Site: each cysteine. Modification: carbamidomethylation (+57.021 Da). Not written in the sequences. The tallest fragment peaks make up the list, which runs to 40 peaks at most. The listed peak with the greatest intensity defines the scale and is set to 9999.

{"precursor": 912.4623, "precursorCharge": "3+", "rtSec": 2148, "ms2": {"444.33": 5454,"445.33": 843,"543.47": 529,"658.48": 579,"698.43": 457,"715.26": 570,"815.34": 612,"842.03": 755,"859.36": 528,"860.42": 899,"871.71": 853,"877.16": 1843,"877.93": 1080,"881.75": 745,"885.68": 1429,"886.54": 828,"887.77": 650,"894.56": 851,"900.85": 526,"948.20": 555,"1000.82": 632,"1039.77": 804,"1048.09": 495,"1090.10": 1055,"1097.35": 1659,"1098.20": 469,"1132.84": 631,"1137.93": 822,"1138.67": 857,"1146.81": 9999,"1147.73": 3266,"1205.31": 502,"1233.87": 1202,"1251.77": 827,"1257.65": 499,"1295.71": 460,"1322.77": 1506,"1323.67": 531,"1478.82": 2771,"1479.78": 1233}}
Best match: YILYDGGVEQLAGVEQNDLDVPVTK, fairly confident, 90%
Chemical formula: C122H191N29O42; Mass error: -1.9 ppm; Observed mass: 2734.365 Da
Assigned peaks:
y4 444.33
y5 +V 543.47
y6 +D 658.48
y9 +NDL 1000.82
y11 +EQ 1257.65
b10 1138.67
b11 +L 1251.77
b12 +A 1322.77
b14 +GV 1478.82
b19^2 1039.77
b20^2 +D 1097.35
b21^2 +V 1146.81
y13-H2O^2 698.43
b21-H2O^2 1137.93
y4 13C 445.33
b12 13C 1323.67
b14 13C 1479.78

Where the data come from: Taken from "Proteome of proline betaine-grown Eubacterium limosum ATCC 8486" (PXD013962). Organism of origin: Eubacterium limosum. Conditions of this sample: strain: ATCC 8486; material: cells; medium: defined medium with 50 mM proline betaine; treatment: growth substrate proline betaine. Protein digestion was performed with trypsin. Mass spectrometer used: Orbitrap Fusion. Fragment m/z values are accurate only to about 0.5.